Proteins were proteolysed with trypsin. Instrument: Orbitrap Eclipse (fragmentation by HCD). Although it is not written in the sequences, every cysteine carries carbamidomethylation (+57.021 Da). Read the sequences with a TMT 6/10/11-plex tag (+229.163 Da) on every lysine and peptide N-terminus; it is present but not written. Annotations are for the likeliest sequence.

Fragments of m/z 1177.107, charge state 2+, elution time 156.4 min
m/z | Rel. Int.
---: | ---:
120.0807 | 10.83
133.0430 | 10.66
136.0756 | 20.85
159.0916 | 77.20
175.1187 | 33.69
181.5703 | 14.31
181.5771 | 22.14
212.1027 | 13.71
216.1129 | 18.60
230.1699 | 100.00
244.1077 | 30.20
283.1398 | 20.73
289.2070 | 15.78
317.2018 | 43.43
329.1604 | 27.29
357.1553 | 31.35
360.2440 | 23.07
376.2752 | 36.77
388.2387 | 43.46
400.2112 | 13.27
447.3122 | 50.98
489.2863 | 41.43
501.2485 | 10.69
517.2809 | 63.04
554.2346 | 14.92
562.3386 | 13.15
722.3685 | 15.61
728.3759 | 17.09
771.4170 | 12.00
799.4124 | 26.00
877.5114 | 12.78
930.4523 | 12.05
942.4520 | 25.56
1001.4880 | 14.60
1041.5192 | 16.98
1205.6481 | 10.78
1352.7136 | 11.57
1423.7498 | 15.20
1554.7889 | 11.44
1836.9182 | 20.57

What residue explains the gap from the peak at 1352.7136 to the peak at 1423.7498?
Here the gap is 71.0362, a match for alanine (A) with its residue mass of 71.0371.

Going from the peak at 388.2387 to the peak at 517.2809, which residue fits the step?
Here the gap is 129.0422, a match for glutamate (E) with its residue mass of 129.0426.

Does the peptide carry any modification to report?
Negative.

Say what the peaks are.
y(1) = 175.1187; y(7) = 877.5114; y(11) = 1205.6481; y(12) = 1352.7136; y(13) = 1423.7498; y(14) = 1554.7889; y(17) = 1836.9182; b(1) = 317.2018; b(2) = 388.2387; b(3) = 517.2809; b(5) = 728.3759; b(6) = 799.4124; b(7) = 930.4523; b(8) = 1001.4880; a(1) = 289.2070; a(2) = 360.2440; a(3) = 489.2863; a(6) = 771.4170; internal PN = 212.1027; internal PNA = 283.1398; imm F = 120.0807; cleaved tag = 230.1699

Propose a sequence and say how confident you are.
SAEPNAMAFAAGETFLVLER
Match probability: 0.99
Alternative assignments: none

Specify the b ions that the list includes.
b1, b2, b3, b5, b6, b7 and b8.

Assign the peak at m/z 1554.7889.
At m/z 1554.7889: y(14), corresponding to the last 14 residues (MAFAAGETFLVLER), charge 1+.